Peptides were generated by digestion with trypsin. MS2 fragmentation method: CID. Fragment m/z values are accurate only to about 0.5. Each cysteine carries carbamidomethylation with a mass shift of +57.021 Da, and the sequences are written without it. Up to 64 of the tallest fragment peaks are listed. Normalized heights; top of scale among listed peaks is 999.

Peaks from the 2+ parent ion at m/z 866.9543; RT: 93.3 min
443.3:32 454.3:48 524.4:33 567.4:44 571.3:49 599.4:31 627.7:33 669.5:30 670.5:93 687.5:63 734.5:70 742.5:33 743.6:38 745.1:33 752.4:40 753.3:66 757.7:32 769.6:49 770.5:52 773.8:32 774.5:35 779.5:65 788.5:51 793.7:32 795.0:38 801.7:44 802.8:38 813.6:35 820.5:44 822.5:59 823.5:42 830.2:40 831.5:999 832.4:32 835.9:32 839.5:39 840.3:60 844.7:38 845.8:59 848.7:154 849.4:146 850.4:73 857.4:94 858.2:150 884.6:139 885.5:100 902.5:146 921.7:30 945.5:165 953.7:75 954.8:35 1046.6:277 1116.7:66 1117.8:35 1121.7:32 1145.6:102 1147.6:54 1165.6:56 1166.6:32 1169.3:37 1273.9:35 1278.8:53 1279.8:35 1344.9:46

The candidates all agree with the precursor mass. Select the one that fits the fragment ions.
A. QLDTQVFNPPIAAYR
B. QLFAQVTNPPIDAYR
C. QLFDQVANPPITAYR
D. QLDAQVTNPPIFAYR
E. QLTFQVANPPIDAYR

Candidate B, QLFAQVTNPPIDAYR. Looking at matched b and y ions, we get 4 for A, 12 for B, 2 for C, 2 for D and 7 for E.

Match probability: 99%
What each peak is: [(734.5, "y6+"), (831.5, "y7+"), (945.5, "y8+"), (1046.6, "y9+"), (1145.6, "y10+"), (687.5, "b6+"), (788.5, "b7+"), (902.5, "b8+"), (443.3, "b4-NH3+"), (571.3, "b5-NH3+"), (669.5, "b6-H2O+"), (670.5, "b6-NH3+"), (770.5, "b7-H2O+"), (884.6, "b8-H2O+"), (858.2, "prec-H2O++"), (832.4, "y7+ isotope")]